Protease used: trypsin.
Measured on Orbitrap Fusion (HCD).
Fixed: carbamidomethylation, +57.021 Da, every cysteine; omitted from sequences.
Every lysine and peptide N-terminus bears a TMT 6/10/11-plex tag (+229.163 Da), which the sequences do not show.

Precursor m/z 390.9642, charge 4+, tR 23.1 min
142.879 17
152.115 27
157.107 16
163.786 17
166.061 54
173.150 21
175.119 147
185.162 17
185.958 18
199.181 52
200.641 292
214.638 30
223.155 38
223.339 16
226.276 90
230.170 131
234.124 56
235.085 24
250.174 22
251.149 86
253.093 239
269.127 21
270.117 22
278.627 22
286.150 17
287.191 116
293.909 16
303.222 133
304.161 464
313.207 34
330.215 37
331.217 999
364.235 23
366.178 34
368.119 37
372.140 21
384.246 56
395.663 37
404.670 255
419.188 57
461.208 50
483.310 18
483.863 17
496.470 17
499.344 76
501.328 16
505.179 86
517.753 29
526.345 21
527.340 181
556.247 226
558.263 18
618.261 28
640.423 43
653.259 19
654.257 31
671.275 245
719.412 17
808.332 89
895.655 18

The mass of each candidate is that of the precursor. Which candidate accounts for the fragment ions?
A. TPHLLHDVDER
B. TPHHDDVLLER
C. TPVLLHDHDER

Candidate C. A count of matched b and y ions gives 4 for A, 3 for B and 14 for C.

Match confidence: firm, 99%
Peak assignments: 175.12 [y1]; 304.16 [y2]; 419.19 [y3]; 556.25 [y4]; 278.63 [y4++]; 671.28 [y5]; 808.33 [y6]; 404.67 [y6++]; 270.12 [y6+++]; 461.21 [y7++]; 517.75 [y8++]; 331.22 [b1]; 527.34 [b3]; 640.42 [b4]; 157.11 [y1-H2O]; 286.15 [y2-H2O]; 653.26 [y5-H2O]; 395.66 [y6-H2O++]; 303.22 [a1]; 499.34 [a3]; 223.16 [LH-CO internal]; 251.15 [LH internal]; 253.09 [HD internal]; 364.24 [LLH internal]; 366.18 [LHD internal]; 368.12 [DHD internal]; 505.18 [HDHD internal]; 230.17 [tag ion]